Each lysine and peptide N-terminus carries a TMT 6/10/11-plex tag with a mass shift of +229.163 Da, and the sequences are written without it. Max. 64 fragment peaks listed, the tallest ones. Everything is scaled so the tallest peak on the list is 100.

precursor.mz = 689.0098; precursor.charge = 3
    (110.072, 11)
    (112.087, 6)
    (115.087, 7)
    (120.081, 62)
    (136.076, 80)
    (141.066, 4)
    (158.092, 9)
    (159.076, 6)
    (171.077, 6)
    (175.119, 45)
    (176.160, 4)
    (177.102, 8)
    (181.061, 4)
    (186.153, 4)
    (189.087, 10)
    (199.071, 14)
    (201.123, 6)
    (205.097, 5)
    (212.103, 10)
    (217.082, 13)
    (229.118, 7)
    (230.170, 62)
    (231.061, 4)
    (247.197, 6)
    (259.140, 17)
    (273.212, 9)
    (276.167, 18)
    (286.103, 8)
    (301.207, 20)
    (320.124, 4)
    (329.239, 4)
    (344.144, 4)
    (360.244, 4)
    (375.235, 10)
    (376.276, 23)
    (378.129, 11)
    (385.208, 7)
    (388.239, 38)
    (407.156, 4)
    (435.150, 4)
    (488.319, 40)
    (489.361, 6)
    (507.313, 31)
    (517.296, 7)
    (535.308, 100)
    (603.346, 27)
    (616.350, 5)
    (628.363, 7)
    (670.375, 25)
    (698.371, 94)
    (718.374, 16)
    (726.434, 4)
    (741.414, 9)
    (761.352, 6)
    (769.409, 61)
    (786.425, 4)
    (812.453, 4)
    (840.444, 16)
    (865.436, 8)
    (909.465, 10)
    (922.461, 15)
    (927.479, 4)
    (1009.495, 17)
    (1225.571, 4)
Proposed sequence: ASFYAASESGFDDLVTR (confidence 99%)
Formula: C89[13C]4H138N21[15N]O31 | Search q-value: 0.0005 | Taxon: Pisum sativum
Annotated peaks: 175.119 is y1, 276.167 is y2, 375.235 is y3, 488.319 is y4, 603.346 is y5, 718.374 is y6, 865.436 is y7, 922.461 is y8, 1009.495 is y9, 1225.571 is y11, 301.207 is b1, 388.239 is b2, 535.308 is b3, 698.371 is b4, 769.409 is b5, 840.444 is b6, 927.479 is b7, 158.092 is y1-NH3, 259.140 is y2-NH3, 517.296 is b3-H2O, 909.465 is b7-H2O, 273.212 is a1, 360.244 is a2, 507.313 is a3, 670.375 is a4, 741.414 is a5, 812.453 is a6, 141.066 is internal-AS-H2O, 159.076 is internal-AS, 177.102 is internal-GF-CO, 189.087 is internal-SE-CO, 199.071 is internal-SE-H2O, 201.123 is internal-VT, 205.097 is internal-GF, 217.082 is internal-SE, 229.118 is internal-DL, 231.061 is internal-DD, 320.124 is internal-GFD, 344.144 is internal-DDL, 378.129 is internal-FDD, 407.156 is internal-SGFD, 435.150 is internal-GFDD, 112.087 is immonium R-NH3, 120.081 is immonium F, 136.076 is immonium Y, 230.170 is cleaved tag

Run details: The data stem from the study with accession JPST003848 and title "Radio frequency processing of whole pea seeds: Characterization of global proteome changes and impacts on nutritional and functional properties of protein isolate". Sample source (organism): Lathyrus oleraceus subsp. oleraceus. Protein isolate from pea seeds, TMT labelling, fractionation into 8 fractions per plex, LC-MS/MS on Q Exactive. Protein cleavage by trypsin. These are HCD spectra acquired on Q Exactive.